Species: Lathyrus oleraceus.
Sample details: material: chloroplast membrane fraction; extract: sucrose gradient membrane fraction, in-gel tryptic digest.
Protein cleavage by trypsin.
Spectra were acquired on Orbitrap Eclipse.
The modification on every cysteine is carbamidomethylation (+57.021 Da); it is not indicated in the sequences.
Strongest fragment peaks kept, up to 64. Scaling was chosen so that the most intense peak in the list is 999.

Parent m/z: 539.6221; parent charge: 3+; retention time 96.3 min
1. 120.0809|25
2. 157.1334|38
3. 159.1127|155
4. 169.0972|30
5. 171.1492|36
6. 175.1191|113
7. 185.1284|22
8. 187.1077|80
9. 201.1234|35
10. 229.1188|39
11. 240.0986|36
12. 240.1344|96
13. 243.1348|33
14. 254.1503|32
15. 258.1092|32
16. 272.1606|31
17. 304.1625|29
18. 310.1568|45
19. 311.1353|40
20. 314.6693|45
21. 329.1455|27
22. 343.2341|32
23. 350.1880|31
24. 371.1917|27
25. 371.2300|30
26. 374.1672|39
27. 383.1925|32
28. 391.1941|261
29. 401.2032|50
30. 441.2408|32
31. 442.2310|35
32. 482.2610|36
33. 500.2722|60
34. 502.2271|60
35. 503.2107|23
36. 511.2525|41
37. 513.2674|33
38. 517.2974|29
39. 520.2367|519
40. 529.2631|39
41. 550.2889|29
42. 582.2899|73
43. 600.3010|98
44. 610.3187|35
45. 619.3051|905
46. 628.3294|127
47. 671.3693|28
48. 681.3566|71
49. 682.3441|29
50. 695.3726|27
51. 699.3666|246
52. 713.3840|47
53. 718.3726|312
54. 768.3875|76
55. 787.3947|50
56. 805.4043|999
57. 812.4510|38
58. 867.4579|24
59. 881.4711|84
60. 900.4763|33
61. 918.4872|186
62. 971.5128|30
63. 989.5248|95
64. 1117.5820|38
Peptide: VSALEQALSVVESER (confidence 99%)
Mods: none; Calculated monoisotopic mass: 1615.8417 Da; Mass error: +1.7 ppm; Bond coverage: 12 of 14; From protein: Uncharacterized protein (KIW84_063855, A0A9D4WAY4); Position in protein: 235-249; Protein's organism: Pisum sativum; Order not shown by the fragments: V1-S2, A3-L4
Peak identities: y1+ 175.1191, y2+ 304.1625, y3+ 391.1941, y4+ 520.2367, y5+ 619.3051, y5++ 310.1568, y6+ 718.3726, y7+ 805.4043, y8+ 918.4872, y9+ 989.5248, y10+ 1117.5820, b2+ 187.1077, b4+ 371.2300, b5+ 500.2722, b6+ 628.3294, b7+ 699.3666, b8+ 812.4510, y3-NH3+ 374.1672, y4-H2O+ 502.2271, y4-NH3+ 503.2107, y7-H2O+ 787.3947, y8-H2O+ 900.4763, y9-H2O+ 971.5128, y10-H2O++ 550.2889, b2-H2O+ 169.0972, b3-H2O+ 240.1344, b5-H2O+ 482.2610, b6-H2O+ 610.3187, b7-H2O+ 681.3566, b7-NH3+ 682.3441, b9-H2O+ 881.4711, a2+ 159.1127, a4+ 343.2341, a7+ 671.3693, int AL-CO 157.1334, int AL 185.1284, int LS 201.1234, int VE 229.1188, int EQ-H2O 240.0986, int LE 243.1348, int SAL-H2O 254.1503, int EQ 258.1092, int SAL 272.1606, int EQA-H2O 311.1353, int EQA 329.1455, int LEQ 371.1917, int SALE 401.2032, int ALEQ 442.2310